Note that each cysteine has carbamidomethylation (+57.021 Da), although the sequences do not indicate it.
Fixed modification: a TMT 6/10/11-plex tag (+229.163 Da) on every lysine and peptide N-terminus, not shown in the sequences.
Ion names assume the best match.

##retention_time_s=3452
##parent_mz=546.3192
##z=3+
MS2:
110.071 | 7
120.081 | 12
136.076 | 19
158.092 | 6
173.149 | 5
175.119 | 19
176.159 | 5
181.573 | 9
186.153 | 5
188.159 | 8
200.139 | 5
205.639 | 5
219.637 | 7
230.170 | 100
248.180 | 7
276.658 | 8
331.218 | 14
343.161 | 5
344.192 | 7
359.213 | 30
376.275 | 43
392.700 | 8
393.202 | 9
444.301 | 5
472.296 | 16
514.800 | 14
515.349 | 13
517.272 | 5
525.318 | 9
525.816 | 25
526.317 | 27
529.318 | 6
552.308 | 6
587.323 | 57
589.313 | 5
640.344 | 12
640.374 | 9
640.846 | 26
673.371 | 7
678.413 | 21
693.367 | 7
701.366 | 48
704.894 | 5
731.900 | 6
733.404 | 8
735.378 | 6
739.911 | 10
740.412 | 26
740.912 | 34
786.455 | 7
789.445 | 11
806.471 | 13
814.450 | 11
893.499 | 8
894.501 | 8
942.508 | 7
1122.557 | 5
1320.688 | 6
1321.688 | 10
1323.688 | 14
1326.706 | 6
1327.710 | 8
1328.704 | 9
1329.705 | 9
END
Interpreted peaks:
y1: 376.275
y6(2+): 525.816
b1: 359.213
b2: 472.296
b3: 587.323
b4: 701.366
b5: 814.450
b6: 942.508
y2-NH3: 515.349
y3-NH3: 678.413
y4-NH3: 806.471
a1: 331.218
a2: 444.301
a4: 673.371
a5: 786.455
int LDN: 343.161
imm(Y): 136.076
cleaved tag: 230.170
y6(2+) iso1: 526.317
Likeliest peptide: ELDNLQYRK, 99%
Cleavages seen: 7 of 8
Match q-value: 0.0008
Observed mass: 1635.936 Da
Residues whose order the peaks leave open: Y7-R8

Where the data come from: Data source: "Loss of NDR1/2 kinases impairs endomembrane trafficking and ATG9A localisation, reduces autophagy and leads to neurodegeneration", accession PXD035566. Sample origin: Mus musculus. The study asks how loss of the kinases NDR1 and NDR2 in neurons affects brain proteostasis, endocytosis and autophagy. Hippocampi from five neuron-specific Ndr1/2 double knockout mice and five control littermates at postnatal day 20 were TMT 10-plex labelled and analysed for total proteome and phosphoproteome. Only two runs are deposited: one high-pH fraction of the total proteome acquired with two fragmentation methods. Experimental condition: strain: C57BL/6J background; material: hippocampus; time: postnatal day 20; extract: total proteome (phospho-enrichment flow-through), high-pH reversed-phase fraction; tmt mix: 5 control and 5 Ndr1/2 double knockout hippocampi; fraction: high-pH fraction 4. The proteins had been digested by trypsin. Fragment spectra were generated by HCD and measured on Orbitrap Eclipse.